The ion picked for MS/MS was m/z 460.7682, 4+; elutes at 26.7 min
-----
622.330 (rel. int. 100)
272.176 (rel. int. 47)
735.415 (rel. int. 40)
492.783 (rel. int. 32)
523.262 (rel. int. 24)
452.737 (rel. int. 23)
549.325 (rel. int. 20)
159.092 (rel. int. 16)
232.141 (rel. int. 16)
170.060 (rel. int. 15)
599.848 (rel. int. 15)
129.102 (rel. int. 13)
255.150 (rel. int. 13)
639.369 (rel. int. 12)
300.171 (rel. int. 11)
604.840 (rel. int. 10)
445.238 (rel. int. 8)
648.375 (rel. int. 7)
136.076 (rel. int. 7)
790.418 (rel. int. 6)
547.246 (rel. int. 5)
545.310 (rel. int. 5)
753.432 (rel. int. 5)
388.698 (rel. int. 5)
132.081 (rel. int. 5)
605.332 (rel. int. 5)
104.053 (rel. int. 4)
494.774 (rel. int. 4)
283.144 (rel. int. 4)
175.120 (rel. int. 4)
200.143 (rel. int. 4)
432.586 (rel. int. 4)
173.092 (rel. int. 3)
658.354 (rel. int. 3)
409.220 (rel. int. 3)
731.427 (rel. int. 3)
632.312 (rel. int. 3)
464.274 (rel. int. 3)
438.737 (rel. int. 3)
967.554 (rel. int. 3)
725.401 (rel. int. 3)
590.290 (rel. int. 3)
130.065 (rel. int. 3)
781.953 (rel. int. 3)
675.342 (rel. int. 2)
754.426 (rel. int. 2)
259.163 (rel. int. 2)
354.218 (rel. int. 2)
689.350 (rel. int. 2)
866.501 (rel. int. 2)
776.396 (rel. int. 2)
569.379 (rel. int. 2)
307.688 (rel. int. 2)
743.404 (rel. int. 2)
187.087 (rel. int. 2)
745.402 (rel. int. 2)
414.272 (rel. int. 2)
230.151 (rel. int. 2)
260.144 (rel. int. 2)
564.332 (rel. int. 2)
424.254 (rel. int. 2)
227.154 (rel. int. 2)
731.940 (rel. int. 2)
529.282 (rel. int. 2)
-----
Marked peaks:
imm M: 104.05
y1: 175.12
y2: 232.14
b2: 260.14
int. KTAL: 414.27
y12 3+: 432.59
y8 2+: 464.27
y9 2+: 492.78
b5: 545.31
y10 2+: 549.33
y11 2+: 599.85
y12-H2O 2+: 639.37
y12 2+: 648.38
y6: 658.35
b7-H2O: 725.40
y14-H2O 2+: 731.43
b7: 743.40
y15-H2O 2+: 781.95
Potential peptides:
1. MKTALPTIGIRPTIDGR, confident
Mods: none | Calculated monoisotopic mass: 1839.0400 Da | Mass error: +2.0 ppm | Backbone bonds with an ion: 9 of 16 | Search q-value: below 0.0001 | Observed mass: 1839.044 Da | Order taken from the database: M1-K2, T3-L5, I10-R11, P12-D15
Probable second peptide in the scan: WIVNYAR, charge 2, m/z 461.25; its peaks: b2 300.17, y3 409.22, y4 523.26, y5 622.33, y6 735.42

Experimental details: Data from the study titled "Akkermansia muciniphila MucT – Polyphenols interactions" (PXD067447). Species of origin: Akkermansia muciniphila ATCC BAA-835. The sample: strain: MucT (ATCC BAA-835); material: cells; medium: basal medium; treatment: vehicle control; time: 21 h. enzyme=trypsin. Spectra were recorded on Orbitrap Exploris 480 using HCD fragmentation.